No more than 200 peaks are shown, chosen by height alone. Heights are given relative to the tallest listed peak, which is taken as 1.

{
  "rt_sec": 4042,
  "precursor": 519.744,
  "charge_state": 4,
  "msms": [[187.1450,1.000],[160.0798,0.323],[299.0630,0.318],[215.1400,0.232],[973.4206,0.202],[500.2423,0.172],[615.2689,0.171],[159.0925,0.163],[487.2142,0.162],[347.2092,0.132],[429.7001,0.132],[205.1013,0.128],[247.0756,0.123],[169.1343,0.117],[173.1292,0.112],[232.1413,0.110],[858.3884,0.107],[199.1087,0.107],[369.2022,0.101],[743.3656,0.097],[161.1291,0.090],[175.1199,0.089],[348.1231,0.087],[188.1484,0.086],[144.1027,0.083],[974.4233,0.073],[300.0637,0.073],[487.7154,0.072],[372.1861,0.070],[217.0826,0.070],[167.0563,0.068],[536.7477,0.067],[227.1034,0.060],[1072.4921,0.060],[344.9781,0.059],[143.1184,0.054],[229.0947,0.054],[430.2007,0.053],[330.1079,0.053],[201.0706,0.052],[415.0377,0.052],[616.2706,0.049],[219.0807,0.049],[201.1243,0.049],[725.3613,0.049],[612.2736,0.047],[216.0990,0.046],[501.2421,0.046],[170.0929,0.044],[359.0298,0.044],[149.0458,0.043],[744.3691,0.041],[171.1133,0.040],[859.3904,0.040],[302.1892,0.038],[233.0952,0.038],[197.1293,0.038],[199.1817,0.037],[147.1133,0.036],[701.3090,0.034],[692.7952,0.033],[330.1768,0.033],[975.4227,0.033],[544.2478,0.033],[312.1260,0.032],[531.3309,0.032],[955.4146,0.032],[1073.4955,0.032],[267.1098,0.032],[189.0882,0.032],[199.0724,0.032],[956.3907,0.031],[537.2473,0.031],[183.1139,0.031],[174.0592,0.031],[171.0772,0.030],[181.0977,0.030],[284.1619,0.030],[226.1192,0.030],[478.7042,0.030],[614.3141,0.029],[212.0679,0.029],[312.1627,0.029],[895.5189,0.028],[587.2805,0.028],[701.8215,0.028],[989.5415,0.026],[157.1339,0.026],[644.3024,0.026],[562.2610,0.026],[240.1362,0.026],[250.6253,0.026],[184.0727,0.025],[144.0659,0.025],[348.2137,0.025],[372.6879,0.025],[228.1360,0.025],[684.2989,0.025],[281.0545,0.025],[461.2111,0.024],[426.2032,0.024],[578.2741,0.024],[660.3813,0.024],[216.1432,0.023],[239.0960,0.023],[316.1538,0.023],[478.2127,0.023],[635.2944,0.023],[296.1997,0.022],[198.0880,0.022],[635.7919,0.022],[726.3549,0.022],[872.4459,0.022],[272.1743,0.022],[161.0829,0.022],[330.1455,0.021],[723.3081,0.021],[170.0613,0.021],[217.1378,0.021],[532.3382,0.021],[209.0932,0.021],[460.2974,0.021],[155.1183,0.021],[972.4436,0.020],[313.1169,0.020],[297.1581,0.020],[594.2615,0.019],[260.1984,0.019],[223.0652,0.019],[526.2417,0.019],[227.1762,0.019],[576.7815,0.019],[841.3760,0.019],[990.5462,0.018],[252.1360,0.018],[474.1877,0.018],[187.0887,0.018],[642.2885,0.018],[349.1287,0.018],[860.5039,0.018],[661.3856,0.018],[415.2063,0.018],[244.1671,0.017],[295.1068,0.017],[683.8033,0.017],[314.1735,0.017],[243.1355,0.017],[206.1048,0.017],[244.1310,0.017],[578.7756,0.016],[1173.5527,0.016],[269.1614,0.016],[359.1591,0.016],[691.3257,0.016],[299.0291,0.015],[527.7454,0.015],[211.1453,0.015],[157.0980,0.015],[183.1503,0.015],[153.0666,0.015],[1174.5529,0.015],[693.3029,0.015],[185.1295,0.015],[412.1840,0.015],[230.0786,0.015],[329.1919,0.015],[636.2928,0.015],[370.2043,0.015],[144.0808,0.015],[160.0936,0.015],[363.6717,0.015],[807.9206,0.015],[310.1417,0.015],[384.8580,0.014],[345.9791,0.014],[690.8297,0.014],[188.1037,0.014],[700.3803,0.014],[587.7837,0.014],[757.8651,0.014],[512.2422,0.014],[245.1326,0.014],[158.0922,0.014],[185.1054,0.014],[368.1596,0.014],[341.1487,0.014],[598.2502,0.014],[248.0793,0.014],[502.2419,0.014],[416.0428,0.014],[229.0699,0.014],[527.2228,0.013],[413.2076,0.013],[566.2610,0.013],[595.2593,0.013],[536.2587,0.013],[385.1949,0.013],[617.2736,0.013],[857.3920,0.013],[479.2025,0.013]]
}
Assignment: TLMDTINNTVN(+0.98)DKDMHGR [near certain, 99%]
Mods: deamidation on N11
Molecular formula: C83H138N26O32S2
Backbone bonds with an ion: 13 of 17
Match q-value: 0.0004
Matched peaks: 175.1199 (y1), 232.1413 (y2), 369.2022 (y3), 185.1054 (y3++), 500.2423 (y4), 250.6253 (y4++), 615.2689 (y5), 743.3656 (y6), 372.1861 (y6++), 858.3884 (y7), 429.7001 (y7++), 973.4206 (y8), 487.2142 (y8++), 1072.4921 (y9), 536.7477 (y9++), 701.3090 (y12++), 757.8651 (y13++), 215.1400 (b2), 461.2111 (b4), 562.2610 (b5), 158.0922 (y1-NH3), 598.2502 (y5-NH3), 725.3613 (y6-H2O), 363.6717 (y6-NH3++), 955.4146 (y8-H2O), 956.3907 (y8-NH3), 478.2127 (y8-H2O++), 478.7042 (y8-NH3++), 527.7454 (y9-H2O++), 578.2741 (y10-H2O++), 635.2944 (y11-H2O++), 692.7952 (y12-NH3++), 857.3920 (y15-NH3++), 197.1293 (b2-H2O), 544.2478 (b5-H2O), 187.1450 (a2), 173.1292 (TV-CO internal), 183.1139 (TV-H2O internal), 188.1037 (NT-CO internal), 189.0882 (DT-CO internal), 198.0880 (NT-H2O internal), 199.0724 (DT-H2O internal), 201.1243 (TV internal), 216.0990 (NT internal), 217.0826 (DT internal), 217.1378 (LM-CO internal), 219.0807 (MD-CO internal), 228.1360 (IN internal), 229.0947 (NN internal), 244.1310 (DK internal), 245.1326 (LM internal), 247.0756 (MD internal), 316.1538 (TVN(+0.98) internal), 348.1231 (MDT internal), 359.1591 (N(+0.98)DK internal), 474.1877 (N(+0.98)DKD internal), 188.1484 (a2 M+1), 216.1432 (b2 M+1), 248.0793 (MD internal M+1), 349.1287 (MDT internal M+1), 370.2043 (y3 M+1), 372.6879 (y6++ M+1), 430.2007 (y7++ M+1), 479.2025 (y8-NH3++ M+1), 487.7154 (y8++ M+1), 501.2421 (y4 M+1), 502.2419 (y4 M+2), 537.2473 (y9++ M+1), 578.7756 (y10-H2O++ M+1), 616.2706 (y5 M+1), 617.2736 (y5 M+2), 635.7919 (y11-H2O++ M+1), 636.2928 (y11-H2O++ M+2), 693.3029 (y12-NH3++ M+1), 744.3691 (y6 M+1), 859.3904 (y7 M+1), 974.4233 (y8 M+1), 975.4227 (y8 M+2), 1073.4955 (y9 M+1)

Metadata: Organisms in this study: Candidatus Kuenenia stuttgartensis and Candidatus Brocadia sapporoensis. Digest: trypsin. Instrument = Q Exactive; fragmentation = HCD.